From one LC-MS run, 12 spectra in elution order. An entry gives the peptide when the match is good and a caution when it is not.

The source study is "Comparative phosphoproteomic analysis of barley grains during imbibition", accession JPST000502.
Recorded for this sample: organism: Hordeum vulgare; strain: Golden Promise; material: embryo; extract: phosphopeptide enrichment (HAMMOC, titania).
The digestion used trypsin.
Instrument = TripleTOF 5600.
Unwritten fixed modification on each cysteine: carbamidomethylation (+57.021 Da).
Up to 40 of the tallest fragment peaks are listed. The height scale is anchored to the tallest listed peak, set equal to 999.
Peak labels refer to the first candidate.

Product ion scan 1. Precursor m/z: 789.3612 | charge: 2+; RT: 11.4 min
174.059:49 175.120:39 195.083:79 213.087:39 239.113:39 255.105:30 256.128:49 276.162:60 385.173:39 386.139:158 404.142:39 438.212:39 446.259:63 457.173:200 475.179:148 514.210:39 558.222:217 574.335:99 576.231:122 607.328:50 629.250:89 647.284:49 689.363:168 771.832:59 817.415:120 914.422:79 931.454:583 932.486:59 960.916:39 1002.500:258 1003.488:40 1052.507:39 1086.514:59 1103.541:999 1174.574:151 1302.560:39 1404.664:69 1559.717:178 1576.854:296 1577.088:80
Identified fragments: y10 1103.541; y8 931.454; y9 1002.500; b5-H2O 558.222; b4-H2O 457.173; y6 689.363; b3-H2O 386.139; y11 1174.574; b4 475.179; b5 576.231; y7 817.415; y5 574.335; b6-H2O 629.250; y8-NH3 914.422; y13 1404.664; y2 276.162; y10-NH3 1086.514; b1 174.059; y1 175.120; b3 404.142; b12 1302.560
Possible peptides:
1) (ac)-METATANQDQGLTR 99%
Calculated mass: 1576.7151 Da; Measured neutral mass: 1576.708 Da

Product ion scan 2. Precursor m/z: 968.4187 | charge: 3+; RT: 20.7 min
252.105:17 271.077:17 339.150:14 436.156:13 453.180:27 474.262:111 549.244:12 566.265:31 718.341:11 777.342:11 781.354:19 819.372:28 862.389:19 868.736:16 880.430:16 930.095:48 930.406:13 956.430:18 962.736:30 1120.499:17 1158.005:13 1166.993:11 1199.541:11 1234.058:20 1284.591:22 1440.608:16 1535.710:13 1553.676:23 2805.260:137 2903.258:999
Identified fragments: y4 474.262; b5 566.265; precursor-NH3+++ 962.736; y7 819.372; b4 453.180; y14-H3PO4 1553.676; y23-H3PO4++ 1234.058; b7 781.354; y8 956.430; y21-H3PO4++ 1120.499; b8 880.430; y13-H3PO4 1440.608; b4-NH3 436.156; b21++ 1158.005; b5-NH3 549.244; y10 1199.541; y6 718.341; y14-H3PO4++ 777.342
Possible peptides:
1) SNHNLSQVSEGVLS(ph)GDENHTEDTPTR 98%
Calculated mass: 2902.2367 Da; Measured neutral mass: 2902.234 Da

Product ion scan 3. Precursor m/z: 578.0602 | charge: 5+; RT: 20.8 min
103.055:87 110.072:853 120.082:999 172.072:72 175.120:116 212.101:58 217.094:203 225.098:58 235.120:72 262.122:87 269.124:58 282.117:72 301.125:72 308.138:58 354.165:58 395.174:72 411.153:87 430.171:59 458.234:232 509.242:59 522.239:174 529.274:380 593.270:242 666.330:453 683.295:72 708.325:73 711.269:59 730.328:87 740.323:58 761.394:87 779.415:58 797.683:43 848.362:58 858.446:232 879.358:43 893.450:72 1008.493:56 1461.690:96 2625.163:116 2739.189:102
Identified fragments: imm(F) 120.082; imm(H) 110.072; y6-CH4SO 666.330; y5-CH4SO 529.274; y5 593.270; y4-CH4SO 458.234; y3-H2O++ 217.094; y4 522.239; y1 175.120; y22 2625.163; y23 2739.189; b2 262.122; y6 730.328; y12++ 708.325; int. SHG 282.117; int. HEY 430.171; int. SH 225.098; b5-H2O++ 308.138; y7-CH4SO 779.415; y20+++ 797.683
Possible peptides:
1) FNFSHGSHEYHQETLDNLHAAM(ox)ER 90%
Calculated mass: 2885.2576 Da; Measured neutral mass: 2885.265 Da

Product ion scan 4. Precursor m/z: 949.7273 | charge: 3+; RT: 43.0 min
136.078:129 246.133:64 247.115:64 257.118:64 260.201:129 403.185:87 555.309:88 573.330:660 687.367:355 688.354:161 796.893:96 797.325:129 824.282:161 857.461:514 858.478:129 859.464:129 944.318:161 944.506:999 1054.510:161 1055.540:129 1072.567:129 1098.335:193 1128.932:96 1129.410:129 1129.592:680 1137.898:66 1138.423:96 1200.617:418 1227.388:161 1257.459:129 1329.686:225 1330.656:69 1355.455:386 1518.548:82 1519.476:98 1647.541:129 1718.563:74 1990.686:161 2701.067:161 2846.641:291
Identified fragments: y9 944.506; y11 1129.592; y5 573.330; y8 857.461; y12 1200.617; b11 1355.455; y6 687.367; y13 1329.686; b9 1098.335; b13++ 824.282; b10 1227.388; b17 1990.686; b24 2701.067; imm(Y) 136.078; y2 260.201; y10-NH3 1055.540; y10 1072.567; b10-H3PO4 1129.410; b11-H3PO4 1257.459; b13 1647.541; b20-H2O++ 1128.932; y5-H2O 555.309; b14 1718.563
Possible peptides:
1) ADDAYHS(ph)EEEQYEAGQSGLNPSEIK 90%
2) ADDAY(ph)HSEEEQYEAGQSGLNPSEIK 5%
Calculated mass: 2846.1556 Da; Measured neutral mass: 2846.160 Da

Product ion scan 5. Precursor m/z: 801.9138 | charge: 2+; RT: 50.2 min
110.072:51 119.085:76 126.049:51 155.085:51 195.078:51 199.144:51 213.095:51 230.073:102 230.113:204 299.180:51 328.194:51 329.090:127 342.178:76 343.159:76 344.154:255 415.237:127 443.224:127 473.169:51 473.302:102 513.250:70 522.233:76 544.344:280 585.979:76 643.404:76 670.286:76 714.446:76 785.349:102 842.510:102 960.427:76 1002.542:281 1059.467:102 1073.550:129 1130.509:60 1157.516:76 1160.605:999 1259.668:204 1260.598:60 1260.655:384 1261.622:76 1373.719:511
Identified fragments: y11 1160.605; y13 1373.719; y9 1002.542; y5 544.344; b3 344.154; b2 230.113; y12 1259.668; b4 443.224; y4 473.302; y8 842.510; int. QNV 342.178; y6 643.404; y7 714.446; b9 960.427; b11 1130.509
Possible peptides:
1) TQNVSACQAVANIVK 99%
Calculated mass: 1601.8195 Da; Measured neutral mass: 1601.813 Da

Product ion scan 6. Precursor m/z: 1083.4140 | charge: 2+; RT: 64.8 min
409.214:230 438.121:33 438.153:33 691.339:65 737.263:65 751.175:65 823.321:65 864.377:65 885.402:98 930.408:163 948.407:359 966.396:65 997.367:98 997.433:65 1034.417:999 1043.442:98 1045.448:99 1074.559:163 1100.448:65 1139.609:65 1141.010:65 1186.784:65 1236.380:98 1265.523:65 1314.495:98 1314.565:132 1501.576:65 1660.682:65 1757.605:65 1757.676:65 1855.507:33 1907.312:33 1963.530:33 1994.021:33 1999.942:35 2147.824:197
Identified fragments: precursor-H3PO4++ 1034.417; y17-H3PO4++ 948.407; y3 409.214; y7 930.408; y11 1314.565; y8 1045.448; b7 737.263; b16 1757.605
Possible peptides:
1) GDGS(ph)PSRDGPDDQMFDSFR 60%
2) GDGSPS(ph)RDGPDDQMFDSFR 30%
Measured neutral mass: 2164.813 Da

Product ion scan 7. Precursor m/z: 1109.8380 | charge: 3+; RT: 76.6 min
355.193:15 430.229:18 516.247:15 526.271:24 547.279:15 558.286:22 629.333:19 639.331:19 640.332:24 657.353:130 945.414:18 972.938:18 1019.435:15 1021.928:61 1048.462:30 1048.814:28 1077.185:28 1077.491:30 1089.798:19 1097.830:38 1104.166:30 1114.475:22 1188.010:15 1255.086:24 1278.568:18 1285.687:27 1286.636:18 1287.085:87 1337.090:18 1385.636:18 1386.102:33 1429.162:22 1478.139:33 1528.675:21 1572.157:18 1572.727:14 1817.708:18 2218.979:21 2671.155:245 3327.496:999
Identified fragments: precursor 3327.496; y24 2671.155; b7 657.353; y24-H3PO4++ 1287.085; y18++ 1021.928; y27++ 1478.139; precursor-NH3+++ 1104.166; y29+++ 1048.462; precursor-H3PO4+++ 1077.185; b13 1285.687; b7-NH3 640.332; b6 558.286; y27-H3PO4++ 1429.162; y28++ 1528.675; int. PAEFAL 629.333; b5 430.229; y9-H3PO4 945.414; y25++ 1385.636; y16 1817.708; y18-H3PO4++ 972.938; y23-H2O++ 1278.568; b4-H2O 355.193; int. PAEFA 516.247; y5 547.279
Possible peptides:
1) ALSTGQVPAEFALPKPDTNM(ox)AEAS(ph)EEAEAEK 85%
2) ALSTGQVPAEFALPKPDT(ph)NM(ox)AEASEEAEAEK 5%
Calculated mass: 3326.4901 Da; Measured neutral mass: 3326.492 Da

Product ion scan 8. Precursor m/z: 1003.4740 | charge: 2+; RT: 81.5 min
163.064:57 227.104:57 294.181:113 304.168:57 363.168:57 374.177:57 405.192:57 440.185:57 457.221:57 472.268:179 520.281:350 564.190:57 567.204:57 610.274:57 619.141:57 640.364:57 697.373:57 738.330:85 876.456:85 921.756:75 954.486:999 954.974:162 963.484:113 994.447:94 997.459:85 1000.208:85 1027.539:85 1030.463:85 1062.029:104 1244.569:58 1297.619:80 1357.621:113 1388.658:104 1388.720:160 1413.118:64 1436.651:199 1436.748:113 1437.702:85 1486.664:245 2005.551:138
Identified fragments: precursor-H3PO4++ 954.486; y4 520.281; b13 1486.664; b4-H3PO4 472.268; b13-H3PO4 1388.720; y2 294.181; b12 1357.621; b6 738.330; y7 876.456; b11 1244.569; int. EP 227.104; int. AGYA 363.168; b6-H3PO4 640.364; b7-H3PO4 697.373
Possible peptides:
1) RFVS(ph)PAGYATNIEPEFK 99%
Calculated mass: 2004.9346 Da; Measured neutral mass: 2004.933 Da

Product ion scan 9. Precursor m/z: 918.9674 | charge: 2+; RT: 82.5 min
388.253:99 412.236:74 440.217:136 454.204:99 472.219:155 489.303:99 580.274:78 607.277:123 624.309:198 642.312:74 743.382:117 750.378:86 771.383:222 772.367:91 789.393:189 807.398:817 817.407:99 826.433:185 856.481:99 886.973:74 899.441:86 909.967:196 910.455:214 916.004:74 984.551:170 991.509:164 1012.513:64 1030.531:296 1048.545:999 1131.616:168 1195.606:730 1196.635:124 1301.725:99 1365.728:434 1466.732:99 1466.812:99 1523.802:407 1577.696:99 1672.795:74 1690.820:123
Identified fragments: y11 1048.545; y8 807.398; y12 1195.606; y14 1365.728; y16 1523.802; b11 1030.531; b8-H2O 771.383; precursor-NH3++ 910.455; b7-H2O 624.309; precursor-H2O++ 909.967; b8 789.393; y17++ 826.433; y11-CH4SO 984.551; y12-CH4SO 1131.616; y10 991.509; b5 472.219; b18 1690.820; y14-CH4SO 1301.725; y17-H2O++ 817.407; y4 388.253; b5-H2O 454.204; y5 489.303; b8-NH3 772.367; y7 750.378; b10-H2O 899.441; b7 642.312; precursor-CH4SO++ 886.973; b18-H2O 1672.795; b11-H2O 1012.513
Possible peptides:
1) GQQGTGLFGALGNM(ox)TGAIK 99%
Calculated mass: 1835.9200 Da; Measured neutral mass: 1835.920 Da

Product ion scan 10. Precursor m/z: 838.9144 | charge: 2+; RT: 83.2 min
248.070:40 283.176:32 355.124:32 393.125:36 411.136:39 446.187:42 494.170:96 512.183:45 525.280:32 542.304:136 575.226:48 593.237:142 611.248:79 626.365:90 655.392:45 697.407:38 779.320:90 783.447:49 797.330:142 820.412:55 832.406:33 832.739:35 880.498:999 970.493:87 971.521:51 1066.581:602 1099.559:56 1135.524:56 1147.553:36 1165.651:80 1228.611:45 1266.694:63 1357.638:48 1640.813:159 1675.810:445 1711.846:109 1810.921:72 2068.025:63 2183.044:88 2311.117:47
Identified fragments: y10 880.498; y11 1066.581; b5-H2O 593.237; b6 797.330; y6 542.304; b4-H2O 494.170; b6-H2O 779.320; y12 1165.651; b5 611.248; y13 1266.694; b10 1135.524; y9 783.447; y7 655.392; b4 512.183; b2 248.070; b3 411.136; b3-H2O 393.125; y6-NH3 525.280
Possible peptides:
1) CSYTVWPGALPGGGVR 99%
Calculated mass: 1675.8141 Da; Measured neutral mass: 1675.814 Da

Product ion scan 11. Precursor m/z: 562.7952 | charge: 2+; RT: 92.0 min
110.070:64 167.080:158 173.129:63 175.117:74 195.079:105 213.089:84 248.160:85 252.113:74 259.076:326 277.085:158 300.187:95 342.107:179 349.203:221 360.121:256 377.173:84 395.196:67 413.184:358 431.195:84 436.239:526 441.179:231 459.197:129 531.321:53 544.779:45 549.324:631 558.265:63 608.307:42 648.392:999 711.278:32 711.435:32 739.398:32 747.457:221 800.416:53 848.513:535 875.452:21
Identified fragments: y6 648.392; y5 549.324; y8 848.513; y4 436.239; b2-H2O 259.076; b3-H2O 360.121; y7 747.457; b2 277.085; y2 248.160; b2-CH4SO 213.089
Possible peptides:
1) EM(ox)TVVLSTTK 99%
Calculated mass: 1123.5795 Da; Measured neutral mass: 1123.576 Da

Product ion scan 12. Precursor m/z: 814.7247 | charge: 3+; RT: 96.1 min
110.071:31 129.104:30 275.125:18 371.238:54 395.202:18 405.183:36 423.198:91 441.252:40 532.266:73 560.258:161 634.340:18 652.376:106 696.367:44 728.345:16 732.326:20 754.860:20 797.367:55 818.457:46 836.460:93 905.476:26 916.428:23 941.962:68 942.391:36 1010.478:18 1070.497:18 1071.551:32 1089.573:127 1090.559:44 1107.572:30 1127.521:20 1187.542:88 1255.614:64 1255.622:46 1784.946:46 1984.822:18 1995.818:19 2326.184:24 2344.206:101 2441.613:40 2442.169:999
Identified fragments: b5 560.258; y11-H3PO4 1089.573; y6 652.376; y8 836.460; b4 423.198; y11 1187.542; y19++ 941.962; b8-H2O 797.367; y3 371.238; y8-H2O 818.457; b13 1255.622; b4-H2O 405.183; imm(H) 110.071; y9-H3PO4 905.476; b16-H3PO4++ 754.860; b12 1127.521; b11 1070.497; y20++ 1010.478; int. HH 275.125; a4 395.202; b7 728.345
Possible peptides:
1) (ac)-AATHHPASPTGGKPSS(ph)PSPPSPVR 75%
2) (ac)-AATHHPASPTGGKPSSPS(ph)PPSPVR 10%
Measured neutral mass: 2441.152 Da